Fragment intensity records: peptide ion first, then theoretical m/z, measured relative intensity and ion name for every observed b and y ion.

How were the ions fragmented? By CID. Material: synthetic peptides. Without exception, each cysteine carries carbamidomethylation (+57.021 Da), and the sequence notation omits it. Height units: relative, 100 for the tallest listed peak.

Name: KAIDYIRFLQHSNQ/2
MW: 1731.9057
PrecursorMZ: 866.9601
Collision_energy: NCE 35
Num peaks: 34
313.223 4 b3+
348.151 4 y3+
428.250 15 b4+
430.753 1 b7++
485.210 22 y4+
504.287 1 b8++
560.829 3 b9++
571.807 1 y9++
591.314 4 b5+
613.269 8 y5+
624.859 3 b10++
653.339 6 y10++
693.388 43 b11++
704.398 11 b6+
710.852 9 y11++
726.353 8 y6+
736.904 61 b12++
767.394 16 y12++
793.926 100 b13++
802.913 47 y13++
860.499 12 b7+
873.421 3 y7+
1007.567 8 b8+
1029.522 21 y8+
1120.651 47 b9+
1142.607 9 y9+
1248.710 56 b10+
1305.670 33 y10+
1385.769 19 b11+
1420.697 9 y11+
1472.801 9 b12+
1533.781 3 y12+
1586.844 6 b13+
1604.818 3 y13+

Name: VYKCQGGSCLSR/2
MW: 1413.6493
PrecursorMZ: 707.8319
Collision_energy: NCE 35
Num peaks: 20
262.151 3 y2+
263.139 2 b2+
375.235 3 y3+
391.234 2 b3+
512.719 3 y9++
535.266 6 y4+
551.265 19 b4+
577.260 100 b10++
622.298 5 y5+
658.298 36 y11++
679.323 20 b5+
736.345 42 b6+
793.366 2 b7+
864.399 32 y8+
880.398 3 b8+
1024.430 85 y9+
1040.429 1 b9+
1152.525 13 y10+
1153.513 8 b10+
1240.545 3 b11+

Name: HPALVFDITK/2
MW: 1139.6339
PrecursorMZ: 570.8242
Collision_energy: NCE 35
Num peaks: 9
235.119 53 b2+
361.245 20 y3+
502.295 100 y9++
623.340 7 y5+
722.408 13 y6+
780.404 13 b7+
835.492 20 y7+
906.529 67 y8+
1003.582 33 y9+

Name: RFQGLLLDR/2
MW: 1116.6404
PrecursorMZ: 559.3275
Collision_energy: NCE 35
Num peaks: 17
175.119 30 y1+
290.146 2 y2+
358.216 6 b6++
403.230 2 y3+
432.235 4 b3+
472.272 2 b8++
481.277 1 y8++
489.257 3 b4+
516.314 3 y4+
602.341 10 b5+
629.398 1 y5+
686.420 7 y6+
715.425 20 b6+
814.478 6 y7+
828.509 16 b7+
943.536 100 b8+
961.547 18 y8+

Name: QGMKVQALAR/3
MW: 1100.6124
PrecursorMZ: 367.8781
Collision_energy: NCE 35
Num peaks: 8
246.156 50 y2+
329.206 50 y6++
359.240 50 y3+
393.253 67 y7++
430.277 100 y4+
458.773 33 y8++
487.284 17 y9++
544.291 33 b5+

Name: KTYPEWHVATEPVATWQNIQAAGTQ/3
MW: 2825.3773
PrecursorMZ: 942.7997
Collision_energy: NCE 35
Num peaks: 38
305.146 3 y3+
376.183 2 y4+
393.213 2 b3+
447.220 5 y5+
471.727 3 b7++
521.261 5 b8++
556.780 11 b9++
575.278 9 y6+
607.304 8 b10++
619.309 3 b5+
671.825 32 b11++
688.362 2 y7+
720.351 4 b12++
769.886 53 b13++
802.405 5 y8+
805.388 62 b6+
855.928 57 b15++
930.464 9 y9+
948.968 6 b16++
1012.997 29 b17++
1041.515 5 b8+
1070.018 13 b18++
1104.545 6 y20++
1112.552 4 b9+
1116.543 17 y10+
1126.560 61 b19++
1190.590 55 b20++
1213.600 2 b10+
1217.591 31 y11+
1226.108 61 b21++
1261.627 100 b22++
1288.628 10 y12+
1290.138 17 b23++
1299.125 6 y23++
1340.661 52 b24++
1342.643 10 b11+
1484.749 13 y14+
1613.792 1 y15+

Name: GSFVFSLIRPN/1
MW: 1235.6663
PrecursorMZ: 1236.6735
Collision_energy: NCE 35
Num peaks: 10
391.198 4 b4+
538.266 3 b5+
612.383 2 y5+
699.415 4 y6+
738.382 11 b7+
851.466 6 b8+
945.552 10 y8+
1007.567 100 b9+
1092.620 6 y9+
1104.620 82 b10+

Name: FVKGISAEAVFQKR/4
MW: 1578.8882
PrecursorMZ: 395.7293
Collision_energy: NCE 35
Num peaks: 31
144.429 1 y3+++
175.119 4 y1+
247.144 10 b2+
273.176 5 b5++
289.674 8 y4++
293.168 4 y7+++
303.214 16 y2+
316.692 29 b6++
339.208 8 y5++
345.858 65 y9+++
352.211 7 b7++
375.239 63 b3+
416.732 4 b8++
431.272 8 y3+
432.261 3 b4+
439.248 100 y7++
445.258 75 y12+++
452.250 3 b9++
469.266 1 b13+++
474.767 90 y8++
478.281 49 y13+++
501.785 4 b10++
518.283 78 y9++
545.345 28 b5+
574.825 1 y10++
578.341 6 y4+
603.336 13 y11++
632.377 8 b6+
677.409 2 y5+
703.414 3 b7+
748.446 1 y6+

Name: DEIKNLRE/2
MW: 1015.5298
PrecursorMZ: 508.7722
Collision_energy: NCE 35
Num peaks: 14
245.077 34 b2+
304.162 6 y2+
330.195 15 y5++
358.161 5 b3+
386.737 100 y6++
417.246 13 y3+
435.246 26 b7++
451.259 20 y7++
486.256 2 b4+
531.289 74 y4+
600.299 3 b5+
659.383 57 y5+
713.383 1 b6+
772.468 16 y6+

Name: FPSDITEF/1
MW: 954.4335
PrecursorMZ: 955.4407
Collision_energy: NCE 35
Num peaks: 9
332.160 3 b3+
396.177 3 y3+
447.187 36 b4+
560.271 59 b5+
624.288 2 y5+
661.319 27 b6+
711.320 1 y6+
790.362 100 b7+
808.372 23 y7+

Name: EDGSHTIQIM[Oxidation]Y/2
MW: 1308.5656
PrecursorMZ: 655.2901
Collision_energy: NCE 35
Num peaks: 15
329.117 34 y2+
389.130 2 b4+
434.693 1 b8++
442.201 23 y3+
491.235 10 b9++
526.189 2 b5+
533.255 11 y9++
564.753 100 b10++
570.259 12 y4+
627.237 3 b6+
683.343 2 y5+
740.321 14 b7+
868.380 22 b8+
981.464 45 b9+
1128.499 3 b10+